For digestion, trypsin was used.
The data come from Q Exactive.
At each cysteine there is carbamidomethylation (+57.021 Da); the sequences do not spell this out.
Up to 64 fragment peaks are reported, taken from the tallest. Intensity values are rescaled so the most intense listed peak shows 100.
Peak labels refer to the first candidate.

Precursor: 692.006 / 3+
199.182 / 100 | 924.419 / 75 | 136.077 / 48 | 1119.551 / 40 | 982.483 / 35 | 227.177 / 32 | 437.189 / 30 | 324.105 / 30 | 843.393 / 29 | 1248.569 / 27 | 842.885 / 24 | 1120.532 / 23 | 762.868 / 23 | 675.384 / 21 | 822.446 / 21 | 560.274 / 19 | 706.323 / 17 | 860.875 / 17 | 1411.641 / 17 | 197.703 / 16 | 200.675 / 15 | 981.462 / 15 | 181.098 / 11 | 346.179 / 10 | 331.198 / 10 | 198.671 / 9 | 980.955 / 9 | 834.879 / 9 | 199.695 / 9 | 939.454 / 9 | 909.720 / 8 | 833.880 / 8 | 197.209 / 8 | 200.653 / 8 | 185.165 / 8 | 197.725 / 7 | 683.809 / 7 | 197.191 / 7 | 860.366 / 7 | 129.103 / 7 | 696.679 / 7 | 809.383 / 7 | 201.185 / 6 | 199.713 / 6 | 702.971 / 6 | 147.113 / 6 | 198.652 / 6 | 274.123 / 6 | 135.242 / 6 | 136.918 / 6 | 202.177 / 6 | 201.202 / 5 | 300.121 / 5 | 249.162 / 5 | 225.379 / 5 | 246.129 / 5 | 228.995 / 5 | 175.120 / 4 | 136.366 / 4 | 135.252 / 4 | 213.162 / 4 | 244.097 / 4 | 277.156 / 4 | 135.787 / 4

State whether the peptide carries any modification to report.
Nope.

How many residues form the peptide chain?
Residue count: 16.

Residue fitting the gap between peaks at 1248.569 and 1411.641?
The residue mass of tyrosine (Y) is 163.063, which matches the gap of 163.072.

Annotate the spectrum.
y1 (147.113) | y3 (331.198) | y6 (675.384) | y7 (822.446) | y8 (982.483) | y9 (1119.551) | y9²⁺ (560.274) | y10 (1248.569) | y11 (1411.641) | y11²⁺ (706.323) | y12²⁺ (762.868) | y13²⁺ (842.885) | y14²⁺ (924.419) | y15²⁺ (980.955) | b2 (227.177) | y1-H2O (129.103) | y13-H2O²⁺ (833.880) | a2 (199.182) | internal-CL-CO (246.129) | internal-IY-CO (249.162) | internal-CL (274.123) | internal-IY (277.156) | internal-IYC (437.189) | Y immonium (136.077) | y13²⁺ M+1 (843.393) | y15²⁺ M+1 (981.462)

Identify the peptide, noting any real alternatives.
1. IIYCLYEHCFSTRPSK | near certain

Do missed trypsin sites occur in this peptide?
No.

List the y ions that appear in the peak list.
y1, y3, y6, y7, y8, y9, y10, y11, y12, y13, y14 and y15.